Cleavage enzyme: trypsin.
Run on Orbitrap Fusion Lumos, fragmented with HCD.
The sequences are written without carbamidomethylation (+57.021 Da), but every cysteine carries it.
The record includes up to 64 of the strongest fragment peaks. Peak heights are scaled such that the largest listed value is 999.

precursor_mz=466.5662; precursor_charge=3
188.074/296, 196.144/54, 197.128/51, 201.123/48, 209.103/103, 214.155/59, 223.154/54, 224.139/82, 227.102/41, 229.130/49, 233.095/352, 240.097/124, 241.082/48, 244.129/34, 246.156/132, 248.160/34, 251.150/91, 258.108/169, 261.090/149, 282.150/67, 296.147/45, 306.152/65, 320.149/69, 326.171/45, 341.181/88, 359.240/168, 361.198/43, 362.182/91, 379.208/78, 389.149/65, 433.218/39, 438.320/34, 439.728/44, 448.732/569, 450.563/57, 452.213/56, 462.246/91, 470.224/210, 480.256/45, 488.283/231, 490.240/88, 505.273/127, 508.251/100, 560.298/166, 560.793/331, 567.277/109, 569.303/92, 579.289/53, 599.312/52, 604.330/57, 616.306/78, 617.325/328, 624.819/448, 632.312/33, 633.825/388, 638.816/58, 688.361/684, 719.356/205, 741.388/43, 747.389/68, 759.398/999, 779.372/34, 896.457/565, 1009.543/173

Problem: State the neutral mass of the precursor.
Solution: Computed: 1396.677 Da. Method: (m/z − 1.00728) × 3.

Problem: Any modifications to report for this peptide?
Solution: No modifications to list.

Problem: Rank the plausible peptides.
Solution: MEQLHAAEEIAR
Confidence in the match: very strong

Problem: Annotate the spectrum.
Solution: 209.103 -> int HA | 223.154 -> int LH-CO | 229.130 -> y2-NH3 | 233.095 -> a2 | 240.097 -> int EQ-H2O | 246.156 -> y2 | 251.150 -> int LH | 258.108 -> int EQ | 261.090 -> b2 | 320.149 -> b5^2+ | 359.240 -> y3 | 379.208 -> int QLH | 389.149 -> b3 | 439.728 -> y8-H2O^2+ | 448.732 -> y8^2+ | 488.283 -> y4 | 505.273 -> y9^2+ | 508.251 -> int EQLH | 560.298 -> y10-H2O^2+ | 560.793 -> y10-NH3^2+ | 569.303 -> y10^2+ | 599.312 -> y5-H2O | 617.325 -> y5 | 624.819 -> y11-H2O^2+ | 633.825 -> y11^2+ | 688.361 -> y6 | 741.388 -> y7-H2O | 759.398 -> y7 | 896.457 -> y8 | 1009.543 -> y9

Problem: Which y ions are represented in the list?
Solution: y2, y3, y4, y5, y6, y7, y8, y9, y10 and y11.